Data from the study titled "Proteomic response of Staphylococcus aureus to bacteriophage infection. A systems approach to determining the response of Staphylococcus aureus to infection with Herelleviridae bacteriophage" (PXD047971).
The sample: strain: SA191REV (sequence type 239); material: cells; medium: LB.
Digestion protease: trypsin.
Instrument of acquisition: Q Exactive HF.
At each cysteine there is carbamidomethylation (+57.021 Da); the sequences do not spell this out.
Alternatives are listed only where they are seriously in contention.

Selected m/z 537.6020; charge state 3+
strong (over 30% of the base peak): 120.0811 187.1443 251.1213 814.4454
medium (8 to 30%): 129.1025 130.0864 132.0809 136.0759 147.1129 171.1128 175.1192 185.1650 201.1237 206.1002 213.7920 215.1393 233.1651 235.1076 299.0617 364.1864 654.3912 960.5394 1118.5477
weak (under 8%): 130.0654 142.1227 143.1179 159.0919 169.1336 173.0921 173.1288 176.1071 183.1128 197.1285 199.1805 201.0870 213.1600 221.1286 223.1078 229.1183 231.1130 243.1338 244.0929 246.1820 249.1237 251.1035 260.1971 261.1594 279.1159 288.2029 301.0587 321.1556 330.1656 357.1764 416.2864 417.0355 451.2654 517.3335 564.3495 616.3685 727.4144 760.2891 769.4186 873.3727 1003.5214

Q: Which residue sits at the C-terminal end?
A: Lysine, i.e. K.

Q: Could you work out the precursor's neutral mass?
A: Multiplying (m/z − 1.00728) by 3 gives a neutral mass of 1609.784 Da.

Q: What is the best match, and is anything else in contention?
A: MFTIDFSDHTGLVK - almost certain, 99%

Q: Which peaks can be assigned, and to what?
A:
120.0811: F immonium
129.1025: y1-H2O
130.0864: y1-NH3
147.1129: y1
246.1820: y2
251.1213: a2
279.1159: b2
330.1656: int TID
416.2864: y4
517.3335: y5
654.3912: y6
769.4186: y7
1003.5214: y9
1118.5477: y10